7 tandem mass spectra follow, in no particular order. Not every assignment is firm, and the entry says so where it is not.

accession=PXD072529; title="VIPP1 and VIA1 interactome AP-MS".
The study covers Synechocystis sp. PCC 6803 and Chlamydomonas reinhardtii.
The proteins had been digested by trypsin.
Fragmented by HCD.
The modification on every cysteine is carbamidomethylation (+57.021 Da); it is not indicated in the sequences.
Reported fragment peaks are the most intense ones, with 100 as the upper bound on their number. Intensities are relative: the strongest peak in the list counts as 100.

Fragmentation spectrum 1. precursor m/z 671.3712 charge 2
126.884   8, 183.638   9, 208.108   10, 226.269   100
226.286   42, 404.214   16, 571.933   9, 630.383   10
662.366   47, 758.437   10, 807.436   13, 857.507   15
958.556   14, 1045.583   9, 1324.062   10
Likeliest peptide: QPASTVQILGAEK - 99%
Theoretical neutral mass: 1340.7300 Da
Protein match: Nop domain-containing protein (CHLRE_10g441400v5, A0A2K3DAI9)
Location: 310-322
Stretches of unproven order: Q1-A3, G10-K13
Peak labels: 208.108 -> b2-H2O | 404.214 -> y4 | 630.383 -> y6 | 662.366 -> prec-H2O^2 | 758.437 -> y7 | 807.436 -> b8-H2O | 857.507 -> y8 | 958.556 -> y9 | 1045.583 -> y10

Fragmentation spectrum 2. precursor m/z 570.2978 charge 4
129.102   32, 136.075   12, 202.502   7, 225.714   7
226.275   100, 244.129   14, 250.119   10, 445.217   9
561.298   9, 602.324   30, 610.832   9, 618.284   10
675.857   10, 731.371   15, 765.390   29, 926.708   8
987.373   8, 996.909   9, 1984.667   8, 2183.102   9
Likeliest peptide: LKNYPDPTEVLDKYGADALR - 90%
Theoretical neutral mass: 2277.1641 Da
Protein match: isoleucine--tRNA ligase (CHLRE_16g651750v5, A8J9F3)
Location: 629-648
Stretches of unproven order: L1-D6, P7-E9, L11-K13, G15-R20
Peak labels: 136.075 -> Y immonium | 561.298 -> y10^2 | 602.324 -> y6 | 610.832 -> y11^2 | 731.371 -> b6 | 765.390 -> y7

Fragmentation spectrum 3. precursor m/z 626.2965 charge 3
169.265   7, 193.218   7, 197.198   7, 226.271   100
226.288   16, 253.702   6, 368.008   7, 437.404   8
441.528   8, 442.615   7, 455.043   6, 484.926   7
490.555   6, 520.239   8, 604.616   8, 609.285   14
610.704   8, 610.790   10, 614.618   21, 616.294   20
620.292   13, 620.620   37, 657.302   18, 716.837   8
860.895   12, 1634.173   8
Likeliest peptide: GSGSRQSPSYGRHGSGSGR - 60%; or anything else - 40%
Peak labels: 520.239 -> y6 | 609.285 -> y12^2 | 610.790 -> b12^2 | 620.292 -> prec-H2O^3 | 620.620 -> prec-NH3^3 | 657.302 -> y7 | 716.837 -> y14^2

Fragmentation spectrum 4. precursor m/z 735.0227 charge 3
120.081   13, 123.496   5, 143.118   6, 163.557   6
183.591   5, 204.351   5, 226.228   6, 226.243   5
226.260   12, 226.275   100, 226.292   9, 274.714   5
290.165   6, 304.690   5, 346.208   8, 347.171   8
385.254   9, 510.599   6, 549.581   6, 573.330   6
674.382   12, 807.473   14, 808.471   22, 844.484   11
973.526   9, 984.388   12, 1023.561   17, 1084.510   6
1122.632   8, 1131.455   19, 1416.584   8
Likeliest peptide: DGTEVTHEDFVEGITQVQAK - 90%
Theoretical neutral mass: 2202.0441 Da
Protein match: AAA+ ATPase domain-containing protein (CHLRE_10g439150v5, A8IIP7)
Location: 400-419
Stretches of unproven order: D1-D9, Q16-V17, Q18-K20
Peak labels: 120.081 -> F immonium | 346.208 -> y3 | 573.330 -> y5 | 674.382 -> y6 | 844.484 -> y8 | 973.526 -> y9 | 984.388 -> b9 | 1131.455 -> b10 | 1416.584 -> b13

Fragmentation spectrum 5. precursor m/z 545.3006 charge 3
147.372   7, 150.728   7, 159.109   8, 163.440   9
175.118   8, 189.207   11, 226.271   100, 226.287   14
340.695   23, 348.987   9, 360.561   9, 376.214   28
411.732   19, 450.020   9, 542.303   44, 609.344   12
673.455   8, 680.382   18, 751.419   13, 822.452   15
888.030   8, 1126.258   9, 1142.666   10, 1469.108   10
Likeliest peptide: RPAAAAAAAAAAQPGAAAR - 90%
Theoretical neutral mass: 1632.8808 Da
Protein match: Elongator complex protein 1 (CHLRE_08g372500v5, A0A2K3DHB5)
Location: 1059-1077
Stretches of unproven order: R1-A7, A11-Q13, P14-A18
Peak labels: 175.118 -> y1 | 340.695 -> b8^2 | 376.214 -> b9^2 | 411.732 -> b10^2 | 542.303 -> y6 | 609.344 -> b7 | 680.382 -> b8 | 751.419 -> b9 | 822.452 -> b10

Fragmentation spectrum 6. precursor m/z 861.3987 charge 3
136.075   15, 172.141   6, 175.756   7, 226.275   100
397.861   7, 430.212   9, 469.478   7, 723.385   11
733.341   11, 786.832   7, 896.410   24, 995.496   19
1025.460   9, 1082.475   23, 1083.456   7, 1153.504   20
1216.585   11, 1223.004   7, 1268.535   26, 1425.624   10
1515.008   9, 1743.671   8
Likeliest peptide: GRPQAAAAAGSGYGVDAGEYGATAEER - 90%
Theoretical neutral mass: 2581.1793 Da
Stretches of unproven order: G1-A8, A9-G12, Y13-V15, G21-R27
Peak labels: 136.075 -> Y immonium | 723.385 -> b8 | 733.341 -> y7 | 896.410 -> y8 | 995.496 -> b12 | 1025.460 -> y9 | 1082.475 -> y10 | 1153.504 -> y11 | 1268.535 -> y12

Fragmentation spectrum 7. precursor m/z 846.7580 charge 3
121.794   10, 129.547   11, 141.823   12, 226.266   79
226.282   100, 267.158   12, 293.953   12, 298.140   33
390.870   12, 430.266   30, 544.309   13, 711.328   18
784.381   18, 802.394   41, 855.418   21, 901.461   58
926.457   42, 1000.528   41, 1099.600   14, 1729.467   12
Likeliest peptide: TKGEEPAAAAPAESEVVVEENPVSK - 90%
Theoretical neutral mass: 2537.2497 Da
Protein match: NAD(P)-binding domain-containing protein (CHLRE_06g269050v5, A0A2K3DN68)
Location: 867-891
Stretches of unproven order: T1-A8, P11-E15, P22-K25
Peak labels: 298.140 -> internal EPA | 430.266 -> y4 | 544.309 -> y5 | 711.328 -> b15-H2O^2 | 784.381 -> b8 | 802.394 -> y7 | 855.418 -> b9 | 901.461 -> y8 | 926.457 -> b10 | 1000.528 -> y9 | 1099.600 -> y10